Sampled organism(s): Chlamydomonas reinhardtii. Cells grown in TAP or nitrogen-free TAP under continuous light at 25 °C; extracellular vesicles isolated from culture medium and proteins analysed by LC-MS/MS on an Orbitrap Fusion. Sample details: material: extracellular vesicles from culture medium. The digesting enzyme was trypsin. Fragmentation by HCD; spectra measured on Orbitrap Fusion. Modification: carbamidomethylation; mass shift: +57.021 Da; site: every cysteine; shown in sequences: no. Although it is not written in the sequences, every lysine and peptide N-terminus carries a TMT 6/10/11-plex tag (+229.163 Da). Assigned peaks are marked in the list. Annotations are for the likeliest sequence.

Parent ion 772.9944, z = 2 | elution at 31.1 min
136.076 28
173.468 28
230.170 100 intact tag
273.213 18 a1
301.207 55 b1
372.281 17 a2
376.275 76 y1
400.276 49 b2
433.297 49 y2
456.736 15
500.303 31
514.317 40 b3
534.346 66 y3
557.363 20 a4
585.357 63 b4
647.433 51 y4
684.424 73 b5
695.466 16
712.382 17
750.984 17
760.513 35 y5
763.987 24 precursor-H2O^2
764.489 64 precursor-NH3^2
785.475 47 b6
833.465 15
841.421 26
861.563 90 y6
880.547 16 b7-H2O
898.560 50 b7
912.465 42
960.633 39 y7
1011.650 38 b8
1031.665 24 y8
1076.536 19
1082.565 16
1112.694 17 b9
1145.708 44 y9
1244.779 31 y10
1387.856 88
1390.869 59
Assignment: AVNAVTLLTGK
Estimated confidence: very strong, 99%
Precursor error: +2.5 ppm
Bond coverage: 10 of 10
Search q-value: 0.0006
Protein match: Right handed beta helix domain-containing protein (CHLRE_09g401050v5, A0A2K3DCU8)
Residues: 25-35
Species: Chlamydomonas reinhardtii